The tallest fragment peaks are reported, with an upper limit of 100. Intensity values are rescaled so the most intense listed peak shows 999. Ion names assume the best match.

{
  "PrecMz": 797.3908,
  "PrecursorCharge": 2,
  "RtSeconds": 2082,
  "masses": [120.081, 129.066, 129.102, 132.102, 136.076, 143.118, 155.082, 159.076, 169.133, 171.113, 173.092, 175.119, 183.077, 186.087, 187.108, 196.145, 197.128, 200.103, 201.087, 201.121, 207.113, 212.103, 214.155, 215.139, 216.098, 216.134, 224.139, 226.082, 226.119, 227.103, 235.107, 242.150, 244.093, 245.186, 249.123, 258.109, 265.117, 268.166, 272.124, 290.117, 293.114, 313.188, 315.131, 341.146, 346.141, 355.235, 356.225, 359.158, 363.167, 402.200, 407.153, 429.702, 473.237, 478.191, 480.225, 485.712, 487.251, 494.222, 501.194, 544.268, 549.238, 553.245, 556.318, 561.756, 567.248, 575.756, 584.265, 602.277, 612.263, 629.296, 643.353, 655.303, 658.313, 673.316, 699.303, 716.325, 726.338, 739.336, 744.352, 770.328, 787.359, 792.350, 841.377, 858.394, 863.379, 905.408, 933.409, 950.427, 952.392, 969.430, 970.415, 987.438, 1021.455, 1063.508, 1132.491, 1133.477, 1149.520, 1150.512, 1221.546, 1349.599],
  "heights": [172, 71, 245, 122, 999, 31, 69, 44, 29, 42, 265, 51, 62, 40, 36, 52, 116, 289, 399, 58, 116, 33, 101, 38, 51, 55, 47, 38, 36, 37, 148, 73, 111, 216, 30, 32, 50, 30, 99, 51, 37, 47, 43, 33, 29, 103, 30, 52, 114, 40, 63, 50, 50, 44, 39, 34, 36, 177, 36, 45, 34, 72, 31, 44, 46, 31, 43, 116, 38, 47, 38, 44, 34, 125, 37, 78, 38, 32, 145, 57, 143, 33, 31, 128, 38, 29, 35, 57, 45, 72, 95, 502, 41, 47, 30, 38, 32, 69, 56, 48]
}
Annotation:
m/z 136.076: immonium Y
m/z 987.438: b10
m/z 201.087: b2
m/z 200.103: internal AQ
m/z 173.092: a2
m/z 245.186: y2
m/z 494.222: b10^2
m/z 235.107: internal YA
m/z 744.352: b8
m/z 858.394: b9
m/z 673.316: b7
m/z 132.102: y1
m/z 602.277: b6
m/z 207.113: internal YA-CO
m/z 363.167: internal YAQ
m/z 244.093: internal NE
m/z 355.235: y3-H2O
m/z 214.155: internal QI-CO
m/z 272.124: b3
m/z 970.415: b10-NH3
m/z 242.150: internal QI
m/z 969.430: b10-H2O
m/z 1150.512: b11
m/z 183.077: b2-H2O
m/z 1221.546: b12
m/z 216.134: internal SK
m/z 359.158: b4
m/z 216.098: internal NE-CO
m/z 429.702: b9^2
m/z 265.117: internal EY-CO
m/z 1349.599: b13
m/z 313.188: internal AQI
m/z 655.303: b7-H2O
m/z 478.191: internal ANEY
m/z 159.076: internal AS
m/z 315.131: internal ANE
m/z 584.265: b6-H2O
m/z 186.087: internal AN
m/z 402.200: internal ASKD
m/z 1133.477: b11-NH3
m/z 226.082: internal NE-H2O
m/z 726.338: b8-H2O
m/z 293.114: internal EY
m/z 487.251: b5
m/z 485.712: b10-NH3^2
m/z 341.146: b4-H2O
m/z 258.109: internal DAA
m/z 841.377: b9-NH3
m/z 575.756: b11^2
m/z 1132.491: b11-H2O
Candidate: AEASKDAANEYAQIL - confident, 99%
Modifications: none
Chemical formula: C68H108N18O26
Share of listed intensity explained: 68%
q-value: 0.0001
Measured neutral mass: 1592.767 Da

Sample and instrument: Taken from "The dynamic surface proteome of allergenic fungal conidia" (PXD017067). The digestion used trypsin. The instrument in this experiment was Q Exactive.